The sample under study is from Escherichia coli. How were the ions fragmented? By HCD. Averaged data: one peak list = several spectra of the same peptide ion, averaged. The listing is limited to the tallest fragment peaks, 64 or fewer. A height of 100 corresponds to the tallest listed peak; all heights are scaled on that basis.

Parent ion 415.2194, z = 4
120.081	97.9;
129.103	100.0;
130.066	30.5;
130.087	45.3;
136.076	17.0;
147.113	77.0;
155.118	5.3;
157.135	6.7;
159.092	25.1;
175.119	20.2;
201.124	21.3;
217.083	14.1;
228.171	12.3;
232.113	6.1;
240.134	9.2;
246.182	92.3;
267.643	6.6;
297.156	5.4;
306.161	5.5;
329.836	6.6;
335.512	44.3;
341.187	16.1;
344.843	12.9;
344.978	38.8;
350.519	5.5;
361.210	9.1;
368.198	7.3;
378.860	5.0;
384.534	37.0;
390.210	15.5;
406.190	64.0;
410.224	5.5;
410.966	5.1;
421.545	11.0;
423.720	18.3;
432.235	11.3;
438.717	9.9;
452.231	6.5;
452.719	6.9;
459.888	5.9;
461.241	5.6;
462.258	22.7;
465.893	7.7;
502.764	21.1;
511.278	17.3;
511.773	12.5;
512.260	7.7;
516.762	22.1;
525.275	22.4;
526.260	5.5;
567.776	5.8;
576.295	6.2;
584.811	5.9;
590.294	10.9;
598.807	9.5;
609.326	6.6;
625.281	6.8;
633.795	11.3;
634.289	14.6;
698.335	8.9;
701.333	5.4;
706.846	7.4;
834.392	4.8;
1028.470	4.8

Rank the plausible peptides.
  KQQGHRQWFTDVK	almost certain

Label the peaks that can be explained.
129.103: y1-H2O+; 120.081: b2-H2O++; 246.182: y2+; 147.113: y1+; 130.087: y1-NH3+; 159.092: Imm-W; 462.258: y4+; 525.275: b8++; 516.762: b8-NH3++; 423.720: b7-NH3++; 217.083: int(TD); 228.171: y2-H2O+; 432.235: b7++; 590.294: b9-NH3++; 598.807: b9++; 240.134: b2-NH3+; 361.210: y3+; 698.335: b11-NH3++; 706.846: b11++; 609.326: y5+; 350.519: b8+++; 410.966: precursor-NH3++++